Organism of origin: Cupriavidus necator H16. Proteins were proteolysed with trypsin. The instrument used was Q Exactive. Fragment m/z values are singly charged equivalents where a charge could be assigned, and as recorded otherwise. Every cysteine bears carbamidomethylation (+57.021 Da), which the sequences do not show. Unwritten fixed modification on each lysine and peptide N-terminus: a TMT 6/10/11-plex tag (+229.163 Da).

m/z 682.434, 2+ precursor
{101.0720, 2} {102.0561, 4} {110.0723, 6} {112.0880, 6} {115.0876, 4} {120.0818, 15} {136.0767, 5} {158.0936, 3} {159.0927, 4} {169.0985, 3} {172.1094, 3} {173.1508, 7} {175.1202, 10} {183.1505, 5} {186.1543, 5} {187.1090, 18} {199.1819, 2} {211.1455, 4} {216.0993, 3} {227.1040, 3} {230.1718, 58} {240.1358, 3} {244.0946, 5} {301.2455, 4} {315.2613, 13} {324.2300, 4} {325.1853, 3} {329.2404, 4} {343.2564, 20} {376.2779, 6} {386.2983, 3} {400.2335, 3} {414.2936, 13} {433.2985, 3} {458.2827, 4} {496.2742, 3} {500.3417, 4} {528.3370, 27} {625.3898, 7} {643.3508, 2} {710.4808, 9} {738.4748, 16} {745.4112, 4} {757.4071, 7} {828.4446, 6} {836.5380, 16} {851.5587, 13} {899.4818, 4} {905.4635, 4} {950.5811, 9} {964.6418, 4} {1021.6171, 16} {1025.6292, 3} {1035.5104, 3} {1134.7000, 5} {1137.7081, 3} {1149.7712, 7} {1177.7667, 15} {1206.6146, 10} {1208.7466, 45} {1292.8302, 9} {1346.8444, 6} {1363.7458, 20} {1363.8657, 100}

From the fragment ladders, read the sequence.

The 2+ precursor at m/z 682.434 corresponds to a neutral mass of 1362.853 Da.

From a start of water plus a proton (19.018), the y ions read from the C-terminal end:
y2 187.1090: +168.0912 = a gap consistent with A + P
y4 400.2335: +213.1245 = a gap consistent with G + R, or N + V
y(n) 836.5380: +436.3045 = an unresolved gap
y(n) 950.5811: +114.0431 = N
y(n) 1021.6171: +71.0360 = A
Gap between the last y ion and the whole peptide (MH+): 342.24 = L/I with the terminal +229.16

We read the b series from the N-terminus, starting from a proton (1.007):
b1 343.2564: +342.2491 = L/I with the terminal +229.16
b2 414.2936: +71.0372 = A
b3 528.3370: +114.0434 = N
b4 625.3898: +97.0528 = P
b5 738.4748: +113.0850 = L/I
b6 851.5587: +113.0839 = L/I
b7 964.6418: +113.0831 = L/I
b9 1177.7667: +213.1249 = a gap consistent with G + R, or N + V
What is left from the last b ion to MH+ less water: 168.08 = a gap consistent with A + P

These singly charged ions give only part of the sequence: LANPLLL[213.1249 Da][168.0912 Da]. Read L as L or I.

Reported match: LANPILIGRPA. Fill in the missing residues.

Gap 213.1249 -> GR (213.123)
Gap 168.0912 -> PA (168.090)
The whole peptide comes to 1362.855 Da, against 1362.853 measured.

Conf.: 0.99
Fragment ions: 112.0880 imm. R-NH3, 169.0985 y_2-H2O, 187.1090 y_2, 230.1718 cleaved tag, 315.2613 a_1, 324.2300 PIL internal, 343.2564 b_1, 386.2983 a_2, 400.2335 y_4, 414.2936 b_2, 500.3417 a_3, 528.3370 b_3, 625.3898 b_4, 710.4808 a_5, 738.4748 b_5, 836.5380 y_8, 851.5587 b_6, 950.5811 y_9, 964.6418 b_7, 1021.6171 y_10, 1149.7712 a_9, 1177.7667 b_9, 1363.8657 prec